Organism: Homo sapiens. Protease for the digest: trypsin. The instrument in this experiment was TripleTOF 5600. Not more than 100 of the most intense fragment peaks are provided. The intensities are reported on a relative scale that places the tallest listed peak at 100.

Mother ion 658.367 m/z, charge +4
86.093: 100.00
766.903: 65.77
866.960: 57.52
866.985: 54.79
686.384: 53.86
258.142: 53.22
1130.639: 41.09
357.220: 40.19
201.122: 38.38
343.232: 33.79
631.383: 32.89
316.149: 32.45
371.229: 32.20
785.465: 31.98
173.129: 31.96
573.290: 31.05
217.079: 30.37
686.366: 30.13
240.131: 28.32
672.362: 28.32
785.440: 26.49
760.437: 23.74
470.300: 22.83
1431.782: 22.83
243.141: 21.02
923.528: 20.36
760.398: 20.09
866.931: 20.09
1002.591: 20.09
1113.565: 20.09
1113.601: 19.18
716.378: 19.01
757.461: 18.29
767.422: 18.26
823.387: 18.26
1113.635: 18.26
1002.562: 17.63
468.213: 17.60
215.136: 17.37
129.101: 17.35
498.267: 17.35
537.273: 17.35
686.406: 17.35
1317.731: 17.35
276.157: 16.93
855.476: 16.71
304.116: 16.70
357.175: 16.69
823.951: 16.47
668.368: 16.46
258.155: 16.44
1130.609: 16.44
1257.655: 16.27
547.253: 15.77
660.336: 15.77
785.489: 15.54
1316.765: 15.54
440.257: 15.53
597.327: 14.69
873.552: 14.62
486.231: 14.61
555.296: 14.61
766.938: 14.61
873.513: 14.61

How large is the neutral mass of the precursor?
2629.439 Da, from (m/z − 1.00728) × 4.

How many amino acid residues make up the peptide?
Peptide length = 24 residues.

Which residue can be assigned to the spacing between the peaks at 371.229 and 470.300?
Gap 99.071: valine (V), residue mass 99.068.

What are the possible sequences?
ISGLVTDVISLTDSVQELENKIEK (99%)

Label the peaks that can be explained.
86.093	a1
766.903	y13^2+
866.960	y15^2+
258.142	b3
357.220	internal-SGLV
201.122	b2
343.232	a4
631.383	y5
316.149	internal-VTD
371.229	b4
173.129	a2
217.079	internal-TD
686.366	b7
240.131	b3-18
785.440	b8
760.437	y6
470.300	b5
1431.782	y12
923.528	y16^2+
1113.565	y9-17
716.378	y12^2+
757.461	a8
767.422	b8-18
1002.562	y8
215.136	internal-LT
129.101	y1-18
276.157	y2
855.476	y7-18
304.116	internal-TDS
357.175	internal-VQE
668.368	b7-18
1130.609	y9
1316.765	y11
486.231	internal-ELEN
873.513	y7

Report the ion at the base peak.
Peak m/z 86.093 -> a1: the first residue (I), charge 1+, minus CO.